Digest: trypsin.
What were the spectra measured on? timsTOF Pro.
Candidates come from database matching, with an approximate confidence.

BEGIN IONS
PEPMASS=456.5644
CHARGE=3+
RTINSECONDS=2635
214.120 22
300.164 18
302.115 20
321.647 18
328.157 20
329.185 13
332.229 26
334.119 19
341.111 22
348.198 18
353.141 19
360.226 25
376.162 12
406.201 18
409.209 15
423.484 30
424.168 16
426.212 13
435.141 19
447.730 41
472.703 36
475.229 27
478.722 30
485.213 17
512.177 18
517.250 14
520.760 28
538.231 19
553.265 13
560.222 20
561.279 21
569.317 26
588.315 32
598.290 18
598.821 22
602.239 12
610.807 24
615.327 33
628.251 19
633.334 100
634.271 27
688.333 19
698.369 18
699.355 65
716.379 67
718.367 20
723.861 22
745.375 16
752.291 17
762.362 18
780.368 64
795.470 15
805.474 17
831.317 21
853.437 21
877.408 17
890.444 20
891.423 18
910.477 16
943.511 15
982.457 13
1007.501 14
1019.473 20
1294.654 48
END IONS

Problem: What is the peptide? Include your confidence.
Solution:
* FVNNLM[+15.9949]WDGKK [high, 99%]

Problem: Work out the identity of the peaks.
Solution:
332.23 y3
475.23 b4
561.28 y9(2+)
588.32 b5
610.81 y10(2+)
615.33 y5-18
633.33 y5
762.36 y6-18
780.37 y6
1007.50 y8

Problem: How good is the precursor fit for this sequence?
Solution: m/z (calc) = 456.5641; error = +0.7 ppm.

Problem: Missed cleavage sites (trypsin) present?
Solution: The count is 1, after K10.